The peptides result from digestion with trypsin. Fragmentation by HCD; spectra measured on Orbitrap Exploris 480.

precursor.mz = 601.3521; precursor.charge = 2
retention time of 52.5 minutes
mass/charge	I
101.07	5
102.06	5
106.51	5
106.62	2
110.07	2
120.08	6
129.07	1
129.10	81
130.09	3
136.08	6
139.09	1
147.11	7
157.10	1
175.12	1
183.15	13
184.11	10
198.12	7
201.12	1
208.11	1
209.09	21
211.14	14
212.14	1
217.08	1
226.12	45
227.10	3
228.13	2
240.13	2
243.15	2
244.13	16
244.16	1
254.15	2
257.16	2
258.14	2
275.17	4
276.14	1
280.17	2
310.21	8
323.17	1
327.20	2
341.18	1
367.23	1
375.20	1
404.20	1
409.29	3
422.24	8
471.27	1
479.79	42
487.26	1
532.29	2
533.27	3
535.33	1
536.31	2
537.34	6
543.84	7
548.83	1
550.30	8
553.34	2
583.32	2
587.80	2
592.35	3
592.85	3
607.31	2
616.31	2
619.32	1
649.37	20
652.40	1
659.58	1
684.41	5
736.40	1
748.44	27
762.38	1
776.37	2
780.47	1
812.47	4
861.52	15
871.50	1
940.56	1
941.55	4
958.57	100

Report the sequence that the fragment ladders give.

The precursor ion (m/z 601.3521, charge 2+) has a neutral mass of 1200.690 Da.

y series, C-terminal end first, starting from the mass of water plus a proton (19.018):
y1 147.11: +128.09 = K
y2 275.17: +128.06 = Q
y3 422.24: +147.07 = F
y4 550.30: +128.06 = Q
y5 649.37: +99.07 = V
y6 748.44: +99.07 = V
y7 861.52: +113.08 = L/I
y8 958.57: +97.05 = P
From the last y ion to the whole peptide (MH+): 243.13 = tentatively D + K, or R + S, order unknown

b series, read from the N-terminus, beginning at a proton (1.007):
b2 244.13: +243.12 = tentatively D + K, or R + S, order unknown
b3 341.18: +97.05 = P
b5 553.34: +212.16 = tentatively L/I + V, order unknown
b6 652.40: +99.06 = V
b7 780.47: +128.07 = Q
From the last b ion to the whole peptide (MH+, less water): 403.22 = an unresolved gap

So far the sequence reads <gap 243.12>PLVVQFQK, with masses in place of the unread parts. Each L may be isoleucine.

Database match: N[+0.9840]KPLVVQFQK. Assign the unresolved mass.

The gap of 243.12 is N[+0.9840]K, calculated 243.122.
The whole peptide comes to 1200.687 Da, against 1200.690 measured.

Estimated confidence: very high
Ion assignments: 147.11 y1 | 275.17 y2 | 422.24 y3 | 550.30 y4 | 649.37 y5 | 748.44 y6 | 861.52 y7 | 958.57 y8 | 479.79 y8++ | 543.84 y9++ | 244.13 b2 | 341.18 b3 | 553.34 b5 | 652.40 b6 | 780.47 b7 | 129.10 y1-H2O | 130.09 y1-NH3 | 257.16 y2-H2O | 258.14 y2-NH3 | 532.29 y4-H2O | 533.27 y4-NH3 | 941.55 y8-NH3 | 471.27 y8-NH3++ | 226.12 b2-H2O | 227.10 b2-NH3 | 323.17 b3-H2O | 535.33 b5-H2O | 536.31 b5-NH3 | 592.35 precursor-H2O++ | 183.15 internal PL-CO | 211.14 internal PL | 228.13 internal VQ | 276.14 internal QF | 310.21 internal PLV | 327.20 internal VVQ | 375.20 internal VQF | 409.29 internal PLVV | 537.34 internal PLVVQ | 684.41 internal PLVVQF | 101.07 imm. Q | 120.08 imm. F